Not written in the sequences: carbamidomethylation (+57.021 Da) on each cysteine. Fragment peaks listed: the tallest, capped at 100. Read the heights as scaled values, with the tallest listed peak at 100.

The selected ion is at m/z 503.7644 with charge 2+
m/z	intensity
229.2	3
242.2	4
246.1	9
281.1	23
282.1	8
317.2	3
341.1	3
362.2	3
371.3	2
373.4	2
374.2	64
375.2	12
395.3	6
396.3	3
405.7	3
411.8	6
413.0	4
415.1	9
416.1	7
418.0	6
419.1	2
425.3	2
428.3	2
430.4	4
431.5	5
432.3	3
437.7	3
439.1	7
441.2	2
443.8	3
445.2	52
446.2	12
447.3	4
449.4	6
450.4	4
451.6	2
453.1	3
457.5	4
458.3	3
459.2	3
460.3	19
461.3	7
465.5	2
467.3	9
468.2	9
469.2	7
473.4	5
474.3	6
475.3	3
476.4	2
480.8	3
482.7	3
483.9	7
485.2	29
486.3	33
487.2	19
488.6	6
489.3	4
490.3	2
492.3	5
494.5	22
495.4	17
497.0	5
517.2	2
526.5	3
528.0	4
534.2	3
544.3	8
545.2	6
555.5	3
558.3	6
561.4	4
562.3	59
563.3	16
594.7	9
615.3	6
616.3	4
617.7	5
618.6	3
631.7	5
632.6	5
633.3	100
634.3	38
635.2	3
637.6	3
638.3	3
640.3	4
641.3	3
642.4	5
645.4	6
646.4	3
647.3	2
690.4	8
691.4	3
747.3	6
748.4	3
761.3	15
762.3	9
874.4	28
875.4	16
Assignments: y2 246.1 | y3 317.2 | y4 374.2 | y5 445.2 | y6 558.3 | y7 645.4 | b3 362.2 | b5 562.3 | b6 633.3 | b7 690.4 | b8 761.3 | b9 874.4 | b5-H2O 544.3 | b6-H2O 615.3 | parent-H2O++ 494.5 | y4 isotope 375.2 | y5 isotope 446.2 | b5 isotope 563.3 | b6 isotope 634.3 | b7 isotope 691.4 | b8 isotope 762.3 | b9 isotope 875.4
Hits:
1. VDFSLAGALN	almost certain, 99%
Modified residues: none
Precursor error: +1.1 ppm
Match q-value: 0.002
Source protein: Glial fibrillary acidic protein (GFAP, P14136)
Observed mass: 1005.514 Da
Specificity: one end was not made by the enzyme
Residues the ladder does not order: V1-F3

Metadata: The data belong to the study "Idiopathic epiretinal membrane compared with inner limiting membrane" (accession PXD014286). The sample analysed here came from Homo sapiens. Conditions of this sample: material: epiretinal membrane; clinical group: idiopathic epiretinal membrane. Proteolysis: trypsin. Peptides were fragmented with CID and the spectra were recorded on Orbitrap Fusion. The fragment scans are low resolution (about ±0.5 m/z).